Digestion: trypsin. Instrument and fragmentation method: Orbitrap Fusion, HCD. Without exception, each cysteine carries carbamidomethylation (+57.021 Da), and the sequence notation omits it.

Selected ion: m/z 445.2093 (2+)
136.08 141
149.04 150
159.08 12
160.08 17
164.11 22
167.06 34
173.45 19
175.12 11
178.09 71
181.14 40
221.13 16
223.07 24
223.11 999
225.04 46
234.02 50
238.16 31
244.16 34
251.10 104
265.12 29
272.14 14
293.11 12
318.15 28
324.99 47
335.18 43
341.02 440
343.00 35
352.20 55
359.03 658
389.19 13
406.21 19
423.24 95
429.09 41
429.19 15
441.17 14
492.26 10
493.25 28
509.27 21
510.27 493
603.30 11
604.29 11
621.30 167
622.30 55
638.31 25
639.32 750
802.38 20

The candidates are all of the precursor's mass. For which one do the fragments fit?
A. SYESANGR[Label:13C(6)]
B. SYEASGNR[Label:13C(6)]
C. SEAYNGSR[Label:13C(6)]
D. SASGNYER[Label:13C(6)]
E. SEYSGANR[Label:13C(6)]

A

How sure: near certain, 99%
Annotated peaks: 136.08 is Y immonium; 159.08 is internal-SA; 164.11 is y_1-NH3; 181.14 is y_1; 221.13 is y_2-NH3; 223.11 is a_2; 238.16 is y_2; 251.10 is b_2; 265.12 is internal-YE-CO; 293.11 is internal-YE; 335.18 is y_3-NH3; 352.20 is y_3; 406.21 is y_4-NH3; 423.24 is y_4; 492.26 is y_5-H2O; 493.25 is y_5-NH3; 510.27 is y_5; 621.30 is y_6-H2O; 639.32 is y_6; 802.38 is y_7